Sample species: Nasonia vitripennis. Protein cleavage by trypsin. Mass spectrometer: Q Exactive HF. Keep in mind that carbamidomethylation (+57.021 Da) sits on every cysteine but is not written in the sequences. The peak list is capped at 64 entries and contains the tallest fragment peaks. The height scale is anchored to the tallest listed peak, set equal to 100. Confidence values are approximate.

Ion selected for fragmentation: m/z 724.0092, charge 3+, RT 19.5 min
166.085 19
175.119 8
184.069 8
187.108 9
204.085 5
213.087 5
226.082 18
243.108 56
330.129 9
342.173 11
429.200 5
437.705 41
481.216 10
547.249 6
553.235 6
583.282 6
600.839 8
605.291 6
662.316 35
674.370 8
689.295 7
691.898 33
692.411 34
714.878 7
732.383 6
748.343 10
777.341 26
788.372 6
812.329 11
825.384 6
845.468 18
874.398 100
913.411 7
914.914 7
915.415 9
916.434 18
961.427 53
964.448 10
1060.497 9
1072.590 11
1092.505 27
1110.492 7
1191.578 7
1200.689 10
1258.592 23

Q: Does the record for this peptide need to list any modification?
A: None to report.

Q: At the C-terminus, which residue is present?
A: The residue is arginine (R).

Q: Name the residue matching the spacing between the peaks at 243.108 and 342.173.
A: With a residue mass of 99.068, valine (V) matches the gap of 99.065.

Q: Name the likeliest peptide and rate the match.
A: NQVSASHTSPTVSPDSNNATR
Reliability: 99%
Close rivals: -

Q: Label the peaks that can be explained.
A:
y1 175.119
y6 662.316
y7 777.341
y8 874.398
y8²⁺ 437.705
y9 961.427
y9²⁺ 481.216
y10 1060.497
y12 1258.592
y18²⁺ 914.914
y19²⁺ 964.448
b2 243.108
b3 342.173
b4 429.200
b8 825.384
b11 1110.492
b12²⁺ 605.291
b2-NH3 226.082
b11-H2O 1092.505
b11-NH3²⁺ 547.249
b12-H2O 1191.578
internal VS 187.108
internal PD 213.087
y18²⁺ 13C 915.415